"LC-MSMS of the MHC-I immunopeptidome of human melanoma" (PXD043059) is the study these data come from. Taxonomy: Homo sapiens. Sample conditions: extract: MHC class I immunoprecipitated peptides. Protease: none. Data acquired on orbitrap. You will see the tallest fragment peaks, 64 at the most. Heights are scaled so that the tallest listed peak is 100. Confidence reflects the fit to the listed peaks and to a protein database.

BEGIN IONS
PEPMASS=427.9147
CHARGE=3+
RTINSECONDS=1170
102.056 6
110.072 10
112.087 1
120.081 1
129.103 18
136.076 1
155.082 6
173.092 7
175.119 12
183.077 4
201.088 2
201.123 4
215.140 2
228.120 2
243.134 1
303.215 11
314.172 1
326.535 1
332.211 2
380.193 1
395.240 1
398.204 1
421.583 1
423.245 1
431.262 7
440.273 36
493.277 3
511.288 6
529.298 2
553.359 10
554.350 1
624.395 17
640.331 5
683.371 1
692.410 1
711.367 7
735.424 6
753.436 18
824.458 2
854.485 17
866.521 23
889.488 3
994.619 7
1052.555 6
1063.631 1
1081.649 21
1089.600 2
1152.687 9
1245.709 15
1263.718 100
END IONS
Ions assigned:
  102.056 a1
  110.072 H immonium
  112.087 R-NH3 immonium
  173.092 a2
  175.119 y1
  183.077 b2-H2O
  201.088 b2
  215.140 IE-CO internal
  243.134 IE internal
  303.215 y2
  314.172 IEA internal
  332.211 y8^3+
  398.204 b4-H2O
  423.245 y3-NH3
  440.273 y3
  511.288 b5-H2O
  529.298 b5
  553.359 y4
  624.395 y5
  640.331 b6-H2O
  711.367 b7-H2O
  735.424 y6-H2O
  753.436 y6
  824.458 b8-H2O
  866.521 y7
  994.619 y8
  1063.631 y9-H2O
  1081.649 y9
  1089.600 b10-H2O
  1152.687 y10
Proposed peptide: EASKIEALHKR
Certainty: 0.99
Modified residues: none | Molecular formula: C55H96N18O17 | Calculated monoisotopic mass: 1280.7201 Da | Error: +1.7 ppm | Share of listed intensity explained: 55% | Backbone bonds with an ion: 10 of 10 | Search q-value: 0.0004 | Protein: Cohesin subunit SA-2 (STAG2, Q8N3U4) | Location: 851-861 | Observed mass: 1280.722 Da | Order taken from the database: none